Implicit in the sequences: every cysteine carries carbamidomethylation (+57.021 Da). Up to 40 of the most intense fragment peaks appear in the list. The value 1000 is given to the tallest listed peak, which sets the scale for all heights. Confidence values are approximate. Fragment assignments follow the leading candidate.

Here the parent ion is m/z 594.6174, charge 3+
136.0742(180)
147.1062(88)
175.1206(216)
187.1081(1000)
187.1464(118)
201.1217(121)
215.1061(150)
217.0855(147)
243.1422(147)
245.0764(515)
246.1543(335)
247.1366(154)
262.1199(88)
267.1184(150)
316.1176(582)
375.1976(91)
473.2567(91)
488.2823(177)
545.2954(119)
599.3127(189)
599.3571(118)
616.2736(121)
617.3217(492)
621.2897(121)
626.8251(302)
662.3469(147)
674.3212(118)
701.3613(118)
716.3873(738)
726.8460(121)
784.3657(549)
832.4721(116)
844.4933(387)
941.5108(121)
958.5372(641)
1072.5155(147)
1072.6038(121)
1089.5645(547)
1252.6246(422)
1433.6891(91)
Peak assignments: 136.0742 (imm. Y) | 175.1206 (y1) | 187.1081 (a2) | 215.1061 (b2) | 245.0764 (int. DE) | 246.1543 (y2) | 375.1976 (y3) | 473.2567 (int. MNKV) | 488.2823 (y4) | 545.2954 (y9++) | 599.3127 (y5-H2O) | 617.3217 (y5) | 626.8251 (y10++) | 662.3469 (y11++) | 716.3873 (y6) | 784.3657 (y13++) | 844.4933 (y7) | 941.5108 (y8-NH3) | 958.5372 (y8) | 1089.5645 (y9) | 1252.6246 (y10)
Possible sequences:
- DVDEAYMNKVELEAR (firm, 99%)
Modifications: none
Molecular formula: C75H120N20O28S
Calculated mass: 1780.8302 Da
Precursor mass error: +0.1 ppm
Matched intensity: 73%
Backbone bonds with an ion: 12 of 14
Measured neutral mass: 1780.830 Da
Order not fixed by the main ion series: D1-V2, D3-E4

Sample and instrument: Source organism: Cyprinus carpio. Conditions of this sample: material: skin mucus; treatment: non-exposed control; group: non-exposed control. The digesting enzyme was trypsin. MS instrument: TripleTOF 5600.